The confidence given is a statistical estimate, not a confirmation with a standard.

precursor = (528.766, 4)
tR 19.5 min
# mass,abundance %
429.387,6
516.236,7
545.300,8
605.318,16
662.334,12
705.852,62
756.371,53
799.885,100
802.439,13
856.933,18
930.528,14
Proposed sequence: SAIELSTSDYDKEKLQER [highly likely, 90%]
Calculated monoisotopic mass: 2111.0382 Da
Matched intensity: 85%
Backbone bonds with an ion: 7 of 17
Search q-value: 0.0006
Fragment annotation: 545.300 (y4), 662.334 (y10^2), 705.852 (y11^2), 756.371 (y12^2), 799.885 (y13^2), 802.439 (y6), 930.528 (y7)

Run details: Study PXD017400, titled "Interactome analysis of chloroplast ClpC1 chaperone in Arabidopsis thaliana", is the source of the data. The sample was sourced from Arabidopsis thaliana. Sample details: material: rosette leaf, StrepTactin affinity eluate. The proteins underwent trypsin digestion. Source instrument: Q Exactive.